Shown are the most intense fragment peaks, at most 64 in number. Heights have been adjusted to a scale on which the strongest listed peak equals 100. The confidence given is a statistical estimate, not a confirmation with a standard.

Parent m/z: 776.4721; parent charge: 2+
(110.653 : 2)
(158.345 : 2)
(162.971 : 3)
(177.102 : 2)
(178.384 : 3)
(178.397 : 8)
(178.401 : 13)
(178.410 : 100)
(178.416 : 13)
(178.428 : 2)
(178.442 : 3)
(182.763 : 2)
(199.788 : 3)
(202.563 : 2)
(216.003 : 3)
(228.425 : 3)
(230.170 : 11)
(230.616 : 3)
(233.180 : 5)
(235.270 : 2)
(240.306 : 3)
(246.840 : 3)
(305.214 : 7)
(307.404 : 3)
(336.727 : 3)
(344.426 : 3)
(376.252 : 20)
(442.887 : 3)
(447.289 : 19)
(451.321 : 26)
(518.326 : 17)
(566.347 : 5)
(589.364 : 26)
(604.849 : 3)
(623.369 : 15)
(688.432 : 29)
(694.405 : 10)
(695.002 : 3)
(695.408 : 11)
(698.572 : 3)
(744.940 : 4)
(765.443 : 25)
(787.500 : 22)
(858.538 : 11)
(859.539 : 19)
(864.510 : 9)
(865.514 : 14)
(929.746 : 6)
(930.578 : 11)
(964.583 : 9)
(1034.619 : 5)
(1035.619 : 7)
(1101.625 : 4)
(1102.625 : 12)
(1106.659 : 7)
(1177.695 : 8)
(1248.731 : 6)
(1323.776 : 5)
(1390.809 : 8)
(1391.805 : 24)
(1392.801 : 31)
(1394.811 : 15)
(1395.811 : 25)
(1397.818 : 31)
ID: [TMTpro]-AAAAVVAAGDK[TMTpro]
Match probability: 99%
Chemical formula: C56[13C]14H120N14[15N]4O20
Monoisotopic mass: 1550.9277 Da
Precursor mass error: +1.2 ppm
Cleavages seen: 10 of 10
Source protein: Poly(U)-binding-splicing factor PUF60 (PUF60, Q9UHX1)
Location: 22-32
Organism: Homo sapiens
Peptide ends: one end was not made by the enzyme
Order not fixed by the main ion series: none
Ion assignments:
305.214: tag ion
376.252: b1
447.289: b2
451.321: y1
518.326: b3
566.347: y2
589.364: b4
623.369: y3
688.432: b5
694.405: y4
765.443: y5
787.500: b6
858.538: b7
864.510: y6
1034.619: y8
1101.625: b10

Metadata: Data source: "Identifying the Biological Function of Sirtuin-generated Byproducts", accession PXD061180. The sample was taken from Homo sapiens. Sample conditions: strain: HCT116; material: cell lysate; extract: soluble fraction after 48-58 °C heat gradient; multiplexed treatments: water control, O-acetyl-ADP-ribose, ADP-ribose, nicotinamide, NAD, AMP (1 mM each). The protease here was trypsin. Precursors were fragmented using HCD; instrument: Orbitrap Fusion Lumos.